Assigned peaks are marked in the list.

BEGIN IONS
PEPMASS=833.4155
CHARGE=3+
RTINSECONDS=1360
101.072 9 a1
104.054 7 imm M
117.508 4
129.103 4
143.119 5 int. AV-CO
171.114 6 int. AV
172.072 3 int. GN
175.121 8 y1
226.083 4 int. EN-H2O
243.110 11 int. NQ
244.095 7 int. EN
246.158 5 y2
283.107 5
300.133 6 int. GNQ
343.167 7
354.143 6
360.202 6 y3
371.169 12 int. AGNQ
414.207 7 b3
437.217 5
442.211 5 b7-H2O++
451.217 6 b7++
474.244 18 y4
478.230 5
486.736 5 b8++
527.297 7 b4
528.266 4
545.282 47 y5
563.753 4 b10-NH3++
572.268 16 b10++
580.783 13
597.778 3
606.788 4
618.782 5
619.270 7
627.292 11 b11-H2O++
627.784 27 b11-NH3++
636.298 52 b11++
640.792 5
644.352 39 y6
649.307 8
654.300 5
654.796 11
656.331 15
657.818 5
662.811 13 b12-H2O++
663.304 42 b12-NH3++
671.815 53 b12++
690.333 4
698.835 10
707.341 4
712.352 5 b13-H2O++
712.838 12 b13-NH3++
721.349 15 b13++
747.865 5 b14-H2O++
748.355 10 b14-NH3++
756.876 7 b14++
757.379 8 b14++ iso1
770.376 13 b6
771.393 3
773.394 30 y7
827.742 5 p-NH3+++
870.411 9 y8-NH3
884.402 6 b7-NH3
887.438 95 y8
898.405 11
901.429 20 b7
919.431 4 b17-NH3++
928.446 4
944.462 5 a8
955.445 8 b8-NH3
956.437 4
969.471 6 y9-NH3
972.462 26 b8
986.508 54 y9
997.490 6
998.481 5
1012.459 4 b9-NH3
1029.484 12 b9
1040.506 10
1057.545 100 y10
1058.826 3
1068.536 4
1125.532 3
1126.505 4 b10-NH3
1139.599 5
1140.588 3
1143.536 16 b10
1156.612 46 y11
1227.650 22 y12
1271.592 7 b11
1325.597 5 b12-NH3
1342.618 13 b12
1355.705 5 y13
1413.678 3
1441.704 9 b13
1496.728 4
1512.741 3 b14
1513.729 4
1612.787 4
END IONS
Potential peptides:
#1 QRELENMAGNQAVAVNEVANNAR (0.99)
Modified residues: none
Chemical formula: C100H168N36O37S
Monoisotopic mass: 2497.2092 Da
Explained intensity: 83%
Cleavages seen: 19 of 22
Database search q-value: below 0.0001
Protein: HlyD family secretion protein (C3Y92_18950, A0A4P6HPH9)
Precursor neutral mass: 2497.225 Da
Residues the ladder does not order: Q1-E3, E5-N6

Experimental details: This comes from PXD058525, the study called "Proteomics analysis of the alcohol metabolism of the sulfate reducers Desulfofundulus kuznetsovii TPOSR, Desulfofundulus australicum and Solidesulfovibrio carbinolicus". Recorded for this sample: material: cells; genotype: wild type; treatment: electron donor: ethanol; dose: 20 mM; medium: sulfate basal medium with cobalt and vitamin B12; time: mid-exponential phase. The protease used was trypsin. Acquired on Orbitrap Exploris 480 with HCD.